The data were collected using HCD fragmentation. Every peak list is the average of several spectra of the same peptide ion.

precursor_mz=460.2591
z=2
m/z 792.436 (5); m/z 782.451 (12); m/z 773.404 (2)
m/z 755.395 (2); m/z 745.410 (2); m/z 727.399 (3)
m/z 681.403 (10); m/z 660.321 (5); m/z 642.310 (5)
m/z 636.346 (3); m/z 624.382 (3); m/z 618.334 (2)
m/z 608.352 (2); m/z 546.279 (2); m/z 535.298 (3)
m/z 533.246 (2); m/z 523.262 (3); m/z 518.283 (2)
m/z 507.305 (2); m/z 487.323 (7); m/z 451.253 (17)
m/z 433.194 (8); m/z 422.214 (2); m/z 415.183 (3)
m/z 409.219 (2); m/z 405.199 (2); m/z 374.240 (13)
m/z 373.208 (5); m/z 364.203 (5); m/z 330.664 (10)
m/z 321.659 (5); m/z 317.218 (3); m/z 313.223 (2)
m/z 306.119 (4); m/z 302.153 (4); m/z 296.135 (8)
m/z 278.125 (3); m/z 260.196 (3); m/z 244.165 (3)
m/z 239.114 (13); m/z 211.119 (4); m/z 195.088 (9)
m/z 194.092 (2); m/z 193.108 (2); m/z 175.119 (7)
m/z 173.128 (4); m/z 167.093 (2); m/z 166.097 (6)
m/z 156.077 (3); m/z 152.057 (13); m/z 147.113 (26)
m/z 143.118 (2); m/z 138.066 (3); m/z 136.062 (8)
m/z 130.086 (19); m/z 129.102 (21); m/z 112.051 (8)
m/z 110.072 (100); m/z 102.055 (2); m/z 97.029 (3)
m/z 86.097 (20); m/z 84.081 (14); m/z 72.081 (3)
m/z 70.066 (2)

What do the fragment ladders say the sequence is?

Neutral mass 918.504 Da (precursor m/z 460.2591, 2+).

y ladder, starting at 19.018 for water plus a proton, read from the C-terminus:
y1 147.113: +128.095 = K
y2 260.196: +113.083 = L/I
y3 317.218: +57.022 = G
y4 374.240: +57.022 = G
y5 487.323: +113.083 = L/I
y6 624.382: +137.059 = H
y7 681.403: +57.021 = G
y8 782.451: +101.048 = T
From the last y ion up to MH+: 137.06 = H

Reading from the N-terminal end, the b series starts at a proton (1.007):
b2 239.114: +238.107 = maybe H + T; order not shown
b3 296.135: +57.021 = G
b4 433.194: +137.059 = H
b5 546.279: +113.085 = L/I
b? 660.321: +114.042 = possibly N, or G + G
b? 773.404: +113.083 = L/I
From the last b ion to the whole peptide (MH+ - H2O): 128.10 = K

The peptide that matches is HTGHIGGIK, with a calculated mass of 918.504 Da. The steps do not tell L from I, so the letters chosen there are not shown by the ladders.

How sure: near certain, 99%
Annotated peaks: 147.113 y1, 260.196 y2, 317.218 y3, 374.240 y4, 487.323 y5, 244.165 y5^2, 624.382 y6, 681.403 y7, 782.451 y8, 239.114 b2, 296.135 b3, 433.194 b4, 546.279 b5, 302.153 b6^2, 660.321 b7, 330.664 b7^2, 773.404 b8, 129.102 y1-H2O, 130.086 y1-NH3, 278.125 b3-H2O, 415.183 b4-H2O, 642.310 b7-H2O, 321.659 b7-H2O^2, 755.395 b8-H2O, 211.119 a2, 405.199 a4, 518.283 a5, 745.410 a8, 451.253 prec-H2O^2, 167.093 internal GH-CO, 195.088 internal GH, 409.219 internal TGHI, 84.081 Imm-K-NH3, 86.097 Imm-L/I, 110.072 Imm-H